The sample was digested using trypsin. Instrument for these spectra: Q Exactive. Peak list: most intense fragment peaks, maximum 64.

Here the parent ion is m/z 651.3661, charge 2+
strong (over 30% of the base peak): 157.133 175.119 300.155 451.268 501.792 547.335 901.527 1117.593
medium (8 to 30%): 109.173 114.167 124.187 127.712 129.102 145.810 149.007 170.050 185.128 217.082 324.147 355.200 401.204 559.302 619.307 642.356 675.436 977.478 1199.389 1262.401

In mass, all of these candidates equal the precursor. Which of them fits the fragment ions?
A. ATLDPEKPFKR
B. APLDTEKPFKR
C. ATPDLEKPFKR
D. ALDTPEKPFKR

Selected: D, ALDTPEKPFKR. Matched b and y ions stand at 6 for A, 3 for B, 3 for C and 11 for D.

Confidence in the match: 99%
Peak identities: 157.133: a(2), 175.119: y(1), 185.128: b(2), 217.082: internal DT, 300.155: b(3), 355.200: internal PEK, 401.204: b(4), 451.268: y(7)++, 501.792: y(8)++, 547.335: y(4), 559.302: y(9)++, 642.356: prec-H2O++, 675.436: y(5), 901.527: y(7), 1117.593: y(9)